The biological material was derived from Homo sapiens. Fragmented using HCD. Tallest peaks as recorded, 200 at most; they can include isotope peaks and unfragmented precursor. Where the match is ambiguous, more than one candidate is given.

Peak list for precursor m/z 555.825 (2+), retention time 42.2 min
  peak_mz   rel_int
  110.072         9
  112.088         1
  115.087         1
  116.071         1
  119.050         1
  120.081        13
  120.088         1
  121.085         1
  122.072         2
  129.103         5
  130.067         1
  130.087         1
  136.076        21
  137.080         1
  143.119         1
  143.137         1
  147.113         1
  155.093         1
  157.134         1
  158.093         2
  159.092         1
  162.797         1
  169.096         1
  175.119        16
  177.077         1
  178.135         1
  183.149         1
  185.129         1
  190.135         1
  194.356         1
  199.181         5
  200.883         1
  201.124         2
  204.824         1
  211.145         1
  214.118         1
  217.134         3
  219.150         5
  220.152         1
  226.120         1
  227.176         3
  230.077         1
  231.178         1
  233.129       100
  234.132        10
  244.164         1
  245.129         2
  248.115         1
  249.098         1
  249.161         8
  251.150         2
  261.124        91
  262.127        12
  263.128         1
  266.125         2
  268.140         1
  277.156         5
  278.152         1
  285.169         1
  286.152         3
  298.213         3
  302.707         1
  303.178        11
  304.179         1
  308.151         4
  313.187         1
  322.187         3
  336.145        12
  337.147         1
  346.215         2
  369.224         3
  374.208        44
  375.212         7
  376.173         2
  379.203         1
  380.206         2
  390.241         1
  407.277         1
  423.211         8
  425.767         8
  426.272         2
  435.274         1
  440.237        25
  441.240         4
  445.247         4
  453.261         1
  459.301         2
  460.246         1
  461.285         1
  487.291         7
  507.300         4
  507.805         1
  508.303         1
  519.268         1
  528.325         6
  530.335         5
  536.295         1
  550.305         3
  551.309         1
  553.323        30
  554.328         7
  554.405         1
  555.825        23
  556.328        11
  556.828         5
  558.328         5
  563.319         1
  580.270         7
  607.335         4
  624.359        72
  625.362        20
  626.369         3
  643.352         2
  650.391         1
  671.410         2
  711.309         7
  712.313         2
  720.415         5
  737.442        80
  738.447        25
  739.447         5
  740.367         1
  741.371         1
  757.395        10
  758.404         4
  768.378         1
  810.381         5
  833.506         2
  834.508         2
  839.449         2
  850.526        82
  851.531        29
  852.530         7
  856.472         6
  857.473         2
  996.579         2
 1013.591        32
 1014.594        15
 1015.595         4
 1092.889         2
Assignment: PYLLAIHQR (confident, 99%)
Mods: none; Molecular formula: C52H83N15O12; Source protein: Zinc finger protein 785 (ZNF785, A8K8V0); Residues: 268-276; Species: Homo sapiens; Residues the ladder does not order: none
Peak labels: 110.072 imm. H, 112.088 imm. R-NH3, 136.076 imm. Y, 137.080 imm. Y+i, 157.134 internal LA-CO, 158.093 y1-NH3, 175.119 y1, 185.129 internal LA, 199.181 internal LL-CO, 227.176 internal LL, 233.129 a2, 234.132 a2+i, 249.161 internal YL-CO, 251.150 internal IH, 261.124 b2, 262.127 b2+i, 263.128 b2+2i, 266.125 internal HQ, 277.156 internal YL, 285.169 y2-H2O, 286.152 y2-NH3, 298.213 internal LLA, 303.178 y2, 304.179 y2+i, 322.187 internal AIH, 346.215 a3, 369.224 y6²⁺, 374.208 b3, 375.212 b3+i, 390.241 internal YLL, 423.211 y3-NH3, 425.767 y7²⁺, 426.272 y7²⁺+i, 435.274 internal LAIH, 440.237 y3, 441.240 y3+i, 459.301 a4, 487.291 b4, 507.300 y8²⁺, 507.805 y8²⁺+i, 508.303 y8²⁺+2i, 530.335 a5, 536.295 y4-NH3, 553.323 y4, 554.328 y4+i, 555.825 parent²⁺, 556.328 parent²⁺+i, 556.828 parent²⁺+2i, 558.328 b5, 607.335 y5-NH3, 624.359 y5, 625.362 y5+i, 626.369 y5+2i, 671.410 b6, 720.415 y6-NH3, 737.442 y6, 738.447 y6+i, 739.447 y6+2i, 833.506 y7-NH3, 834.508 y7-NH3+i, 850.526 y7, 851.531 y7+i, 852.530 y7+2i, 1013.591 y8, 1014.594 y8+i, 1015.595 y8+2i